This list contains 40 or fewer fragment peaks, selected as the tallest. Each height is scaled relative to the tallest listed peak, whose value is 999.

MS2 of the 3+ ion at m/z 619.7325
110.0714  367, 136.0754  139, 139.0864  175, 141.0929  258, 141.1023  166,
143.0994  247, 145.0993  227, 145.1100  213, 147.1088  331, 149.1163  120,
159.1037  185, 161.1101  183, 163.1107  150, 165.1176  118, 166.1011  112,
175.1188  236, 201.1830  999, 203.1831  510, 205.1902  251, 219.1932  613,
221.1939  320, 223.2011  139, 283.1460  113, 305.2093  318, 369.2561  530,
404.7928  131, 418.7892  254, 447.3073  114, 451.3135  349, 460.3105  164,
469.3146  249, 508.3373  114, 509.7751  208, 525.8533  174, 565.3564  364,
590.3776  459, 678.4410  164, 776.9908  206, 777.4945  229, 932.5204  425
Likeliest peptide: (+304.21)-K(+304.21)VTLELGGK(+304.21) (99%)
Chemical formula: C63[13C]21H149N20[15N]3O22; Mass error: -5.7 ppm; Bond coverage: 8 of 8; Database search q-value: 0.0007
Fragment assignments:
369.26  b1++
590.38  b5++
565.36  y3
451.31  y1
305.21  tag ion
418.79  b2++
469.31  b3++
525.85  b4++
678.44  y4
460.31  b3-H2O++
508.34  y2

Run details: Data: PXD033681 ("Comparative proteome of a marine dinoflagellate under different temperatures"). Organism of origin: Prorocentrum donghaiense. Recorded for this sample: material: cells; medium: K medium in filtered seawater (30 psu); itraq mix: 19, 22, 25 and 28 °C, two biological replicates each. The protease used was trypsin. Tandem mass spectra were obtained on Q Exactive by means of HCD fragmentation.